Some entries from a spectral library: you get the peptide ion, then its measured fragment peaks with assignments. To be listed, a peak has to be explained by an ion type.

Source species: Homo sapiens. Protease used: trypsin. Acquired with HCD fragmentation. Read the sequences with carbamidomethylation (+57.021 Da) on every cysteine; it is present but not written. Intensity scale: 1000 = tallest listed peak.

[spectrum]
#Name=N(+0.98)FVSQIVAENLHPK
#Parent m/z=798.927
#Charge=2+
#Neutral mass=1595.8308
ProductMz,rel_int,Annotation
120.082,88,imm. F
187.110,65,internal VS
216.100,218,internal SQ
235.110,527,a2
244.168,390,y2
263.105,842,b2
297.158,63,internal VSQ-18
315.169,112,internal VSQ
329.185,119,internal SQI
362.175,243,b3
381.229,203,y3
431.196,65,b4-18
449.208,122,b4
559.255,123,b5-18
560.243,83,b5-17
577.268,141,b5
608.359,146,y5
618.348,84,y11^2
673.331,87,b6-17
690.353,189,b6
737.401,218,y6
789.420,75,b7
808.439,647,y7
907.509,1000,y8
1020.594,539,y9
1131.629,89,y10-17
1148.655,179,y10
1218.656,62,y11-17
1235.687,511,y11
1353.693,82,b12
How sure: near certain, 99%

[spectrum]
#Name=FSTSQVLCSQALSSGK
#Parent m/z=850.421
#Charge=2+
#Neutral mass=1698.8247
ProductMz,rel_int,Annotation
101.071,170,imm. Q
120.081,394,imm. F
129.103,582,y1-18
130.087,187,y1-17
147.113,425,y1
173.128,106,internal LS-28
187.108,117,y2-17
201.125,132,internal LS
204.135,152,y2
235.108,113,b2
291.168,132,y3
378.201,446,y4
491.289,175,y5
777.406,157,y8
937.447,459,y9
1050.531,1000,y10
1149.597,319,y11
How sure: near certain, 99%